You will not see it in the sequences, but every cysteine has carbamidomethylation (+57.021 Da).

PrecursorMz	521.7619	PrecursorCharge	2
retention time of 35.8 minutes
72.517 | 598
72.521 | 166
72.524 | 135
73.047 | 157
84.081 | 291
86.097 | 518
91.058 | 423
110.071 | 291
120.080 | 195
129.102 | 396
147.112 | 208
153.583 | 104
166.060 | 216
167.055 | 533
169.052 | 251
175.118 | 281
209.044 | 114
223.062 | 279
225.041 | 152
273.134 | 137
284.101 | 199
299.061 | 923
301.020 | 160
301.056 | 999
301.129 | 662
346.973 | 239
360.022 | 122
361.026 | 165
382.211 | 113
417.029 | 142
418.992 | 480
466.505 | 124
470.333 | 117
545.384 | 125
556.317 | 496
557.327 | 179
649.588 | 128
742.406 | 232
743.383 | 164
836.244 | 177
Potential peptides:
1. YHWPGNIR: 90%
Formula: C49H67N15O11 | Cleavages seen: 3 of 7 | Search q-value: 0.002 | Species: Nitrospira moscoviensis | Neutral mass: 1041.509 Da | Order not shown by the fragments: Y1-H2, P4-I7
Fragment matches: 86.097 = Imm-L/I | 110.071 = Imm-H | 175.118 = y1 | 273.134 = a2 | 301.129 = b2 | 382.211 = internal-PGNI | 556.317 = y5 | 742.406 = y6

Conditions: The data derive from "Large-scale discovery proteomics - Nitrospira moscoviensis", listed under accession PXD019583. The sample is from Nitrospira moscoviensis. The protease used was trypsin. Source instrument: Q Exactive.